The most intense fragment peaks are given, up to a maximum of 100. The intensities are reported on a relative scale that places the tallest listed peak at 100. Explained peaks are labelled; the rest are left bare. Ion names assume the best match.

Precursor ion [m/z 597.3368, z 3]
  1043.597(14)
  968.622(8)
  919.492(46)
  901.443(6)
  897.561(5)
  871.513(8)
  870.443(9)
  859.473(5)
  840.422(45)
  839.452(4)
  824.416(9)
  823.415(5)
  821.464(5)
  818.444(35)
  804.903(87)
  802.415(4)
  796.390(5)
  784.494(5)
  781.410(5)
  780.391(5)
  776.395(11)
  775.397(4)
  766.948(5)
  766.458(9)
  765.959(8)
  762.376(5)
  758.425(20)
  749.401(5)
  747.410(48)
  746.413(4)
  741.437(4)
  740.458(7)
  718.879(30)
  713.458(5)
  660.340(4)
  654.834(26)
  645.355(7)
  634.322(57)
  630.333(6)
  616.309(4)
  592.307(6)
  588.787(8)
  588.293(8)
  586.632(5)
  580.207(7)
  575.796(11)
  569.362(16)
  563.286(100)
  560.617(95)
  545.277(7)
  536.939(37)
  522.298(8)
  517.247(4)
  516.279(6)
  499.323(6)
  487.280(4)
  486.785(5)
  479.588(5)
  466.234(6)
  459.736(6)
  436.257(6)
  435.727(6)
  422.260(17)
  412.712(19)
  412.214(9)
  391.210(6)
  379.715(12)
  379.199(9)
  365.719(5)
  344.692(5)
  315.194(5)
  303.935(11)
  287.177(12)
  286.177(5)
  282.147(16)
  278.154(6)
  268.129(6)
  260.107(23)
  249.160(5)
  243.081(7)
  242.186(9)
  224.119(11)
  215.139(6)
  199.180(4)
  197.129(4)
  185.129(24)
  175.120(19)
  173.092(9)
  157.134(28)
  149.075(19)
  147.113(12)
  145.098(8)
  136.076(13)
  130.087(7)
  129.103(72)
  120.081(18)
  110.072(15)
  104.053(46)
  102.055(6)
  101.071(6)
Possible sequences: unassigned
Neutral mass: 1788.989 Da

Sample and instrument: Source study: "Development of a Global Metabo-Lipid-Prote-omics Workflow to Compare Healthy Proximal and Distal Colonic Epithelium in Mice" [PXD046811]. Species sampled: Mus musculus. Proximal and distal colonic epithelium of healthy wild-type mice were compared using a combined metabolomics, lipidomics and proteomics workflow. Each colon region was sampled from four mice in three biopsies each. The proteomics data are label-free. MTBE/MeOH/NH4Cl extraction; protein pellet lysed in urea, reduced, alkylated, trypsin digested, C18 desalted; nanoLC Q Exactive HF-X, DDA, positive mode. Sample details: genotype: wild type; health: healthy. Proteins were cut into peptides with trypsin. MS/MS on Q Exactive HF-X, fragmentation by HCD.